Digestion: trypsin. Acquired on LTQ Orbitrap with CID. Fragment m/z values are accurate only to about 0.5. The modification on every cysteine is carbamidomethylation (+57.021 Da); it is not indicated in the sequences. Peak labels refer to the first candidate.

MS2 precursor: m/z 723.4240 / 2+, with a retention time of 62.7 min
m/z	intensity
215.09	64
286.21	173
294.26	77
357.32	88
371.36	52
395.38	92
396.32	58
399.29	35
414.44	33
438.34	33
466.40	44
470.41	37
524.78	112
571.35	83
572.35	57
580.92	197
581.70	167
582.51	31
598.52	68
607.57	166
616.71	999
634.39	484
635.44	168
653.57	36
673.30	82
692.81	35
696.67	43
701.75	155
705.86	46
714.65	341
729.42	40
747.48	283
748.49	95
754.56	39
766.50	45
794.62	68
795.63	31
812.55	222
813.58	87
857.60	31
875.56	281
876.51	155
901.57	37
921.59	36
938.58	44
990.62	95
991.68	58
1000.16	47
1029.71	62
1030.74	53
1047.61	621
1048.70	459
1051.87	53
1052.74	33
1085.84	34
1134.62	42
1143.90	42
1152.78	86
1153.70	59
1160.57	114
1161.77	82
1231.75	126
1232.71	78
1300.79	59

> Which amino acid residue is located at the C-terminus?
K = lysine.

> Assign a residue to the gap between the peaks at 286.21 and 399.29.
The observed gap, 113.08, agrees with the residue mass of leucine or isoleucine (L/I), 113.08.

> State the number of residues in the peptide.
The peptide has 14 residues.

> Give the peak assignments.
294.26 (y2) | 395.38 (y3) | 466.40 (y4) | 634.39 (y6) | 747.48 (y7) | 875.56 (y8) | 990.62 (y9) | 1047.61 (y10) | 524.78 (y10²⁺) | 1160.57 (y11) | 580.92 (y11²⁺) | 1231.75 (y12) | 616.71 (y12²⁺) | 215.09 (b2) | 286.21 (b3) | 399.29 (b4) | 571.35 (b6) | 812.55 (b8) | 1152.78 (b12) | 729.42 (y7-H2O) | 857.60 (y8-H2O) | 1029.71 (y10-H2O) | 607.57 (y12-H2O²⁺) | 794.62 (b8-H2O) | 1134.62 (b12-H2O) | 371.36 (a4) | 714.65 (precursor-H2O²⁺) | 635.44 (y6 13C) | 748.49 (y7 13C) | 813.58 (b8 13C) | 876.51 (y8 13C) | 991.68 (y9 13C) | 1048.70 (y10 13C) | 1153.70 (b12 13C) | 1232.71 (y12 13C)

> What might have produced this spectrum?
{"TIAIGDKLPAATFK": 0.99}

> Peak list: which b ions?
b2, b3, b4, b6, b8 and b12.